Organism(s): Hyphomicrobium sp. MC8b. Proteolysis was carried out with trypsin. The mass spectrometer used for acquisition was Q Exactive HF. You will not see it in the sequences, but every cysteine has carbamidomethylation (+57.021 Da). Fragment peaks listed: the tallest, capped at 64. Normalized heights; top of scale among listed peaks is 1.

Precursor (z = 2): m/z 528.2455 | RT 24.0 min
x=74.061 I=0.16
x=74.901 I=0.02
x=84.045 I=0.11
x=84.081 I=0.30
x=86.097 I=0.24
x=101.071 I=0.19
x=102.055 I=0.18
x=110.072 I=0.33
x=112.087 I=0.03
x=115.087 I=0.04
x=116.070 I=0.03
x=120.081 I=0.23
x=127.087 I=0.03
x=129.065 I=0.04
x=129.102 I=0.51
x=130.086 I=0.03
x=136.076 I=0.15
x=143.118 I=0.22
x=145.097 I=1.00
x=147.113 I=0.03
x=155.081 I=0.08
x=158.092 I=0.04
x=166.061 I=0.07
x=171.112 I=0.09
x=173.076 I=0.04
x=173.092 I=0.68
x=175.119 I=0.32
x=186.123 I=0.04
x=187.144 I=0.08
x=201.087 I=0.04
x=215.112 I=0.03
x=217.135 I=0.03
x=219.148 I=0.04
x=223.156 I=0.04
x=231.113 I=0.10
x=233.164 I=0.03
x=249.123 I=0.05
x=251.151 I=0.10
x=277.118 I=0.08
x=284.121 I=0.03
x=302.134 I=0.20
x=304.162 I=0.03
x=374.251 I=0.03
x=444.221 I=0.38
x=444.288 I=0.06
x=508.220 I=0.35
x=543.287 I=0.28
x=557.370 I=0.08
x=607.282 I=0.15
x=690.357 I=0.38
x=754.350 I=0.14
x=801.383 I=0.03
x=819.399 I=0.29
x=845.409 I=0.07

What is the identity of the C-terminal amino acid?
Arginine (R)

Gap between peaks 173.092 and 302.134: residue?
The two peaks differ by 129.042; this matches glutamate (E), residue mass 129.043.

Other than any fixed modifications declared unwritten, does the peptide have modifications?
Yes, the peptide is modified: oxidation on M7.

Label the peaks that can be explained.
175.119 -> y1, 304.162 -> y2, 508.220 -> y4, 607.282 -> y5, 754.350 -> y6, 173.092 -> b2, 302.134 -> b3, 158.092 -> y1-NH3, 444.221 -> y4-CH4SO, 543.287 -> y5-CH4SO, 690.357 -> y6-CH4SO, 819.399 -> y7-CH4SO, 155.081 -> b2-H2O, 284.121 -> b3-H2O, 74.061 -> a1, 145.097 -> a2, 201.087 -> AE internal, 249.123 -> EF-CO internal, 277.118 -> EF internal, 84.045 -> Imm-E-H2O, 102.055 -> Imm-E, 112.087 -> Imm-R-NH3, 120.081 -> Imm-F

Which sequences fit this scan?
TAEFVGM[Oxidation]ER (secure, 99%)

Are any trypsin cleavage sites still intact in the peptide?
Zero missed sites.

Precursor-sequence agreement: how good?
Theoretical m/z 528.2449; mass error +1.0 ppm.

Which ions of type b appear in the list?
b2 and b3.